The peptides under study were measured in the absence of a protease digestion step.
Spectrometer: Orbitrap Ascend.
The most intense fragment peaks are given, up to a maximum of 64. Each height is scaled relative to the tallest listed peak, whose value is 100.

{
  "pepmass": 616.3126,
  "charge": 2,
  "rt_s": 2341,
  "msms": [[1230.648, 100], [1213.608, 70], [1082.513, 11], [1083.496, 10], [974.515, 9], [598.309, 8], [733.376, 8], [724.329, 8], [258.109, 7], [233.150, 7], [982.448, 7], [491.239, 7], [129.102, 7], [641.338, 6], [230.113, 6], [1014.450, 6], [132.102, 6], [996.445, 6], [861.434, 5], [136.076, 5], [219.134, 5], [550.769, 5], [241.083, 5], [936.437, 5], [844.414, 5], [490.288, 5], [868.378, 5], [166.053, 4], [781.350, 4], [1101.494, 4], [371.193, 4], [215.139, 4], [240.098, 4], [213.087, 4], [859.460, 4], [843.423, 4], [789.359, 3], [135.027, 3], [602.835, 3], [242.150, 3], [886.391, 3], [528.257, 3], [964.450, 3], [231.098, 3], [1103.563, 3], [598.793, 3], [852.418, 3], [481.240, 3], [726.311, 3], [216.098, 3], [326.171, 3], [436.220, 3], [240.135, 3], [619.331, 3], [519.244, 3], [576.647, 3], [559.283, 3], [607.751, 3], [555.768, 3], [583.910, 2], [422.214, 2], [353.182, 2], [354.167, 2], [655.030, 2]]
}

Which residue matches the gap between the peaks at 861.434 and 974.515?
The peaks are 113.081 apart, matching leucine or isoleucine (L/I) with residue mass 113.084.

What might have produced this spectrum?
1. QELQNEKETL, probability 99%

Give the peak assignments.
y1+ = 132.102 | y2+ = 233.150 | y4+ = 490.288 | y5+ = 619.331 | y6+ = 733.376 | y7+ = 861.434 | y8+ = 974.515 | y9+ = 1103.563 | b2+ = 258.109 | b3+ = 371.193 | b9++ = 550.769 | y2-H2O+ = 215.139 | y7-H2O+ = 843.423 | y7-NH3+ = 844.414 | y7-H2O++ = 422.214 | b2-H2O+ = 240.098 | b2-NH3+ = 241.083 | b3-H2O+ = 353.182 | b3-NH3+ = 354.167 | b4-H2O+ = 481.240 | b6-H2O+ = 724.329 | b7-H2O+ = 852.418 | b8-NH3+ = 982.448 | b8-H2O++ = 491.239 | b9-H2O+ = 1082.513 | b9-NH3+ = 1083.496 | a2+ = 230.113

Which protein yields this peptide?
Rho-associated protein kinase 1 (ROCK1, Q13464), residues 879 to 888.

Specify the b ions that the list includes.
b2, b3 and b9.

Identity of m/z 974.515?
m/z 974.515 is identified as y8+, representing the last 8 residues (LQNEKETL), charge 1+.

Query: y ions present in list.
y1, y2, y4, y5, y6, y7, y8 and y9.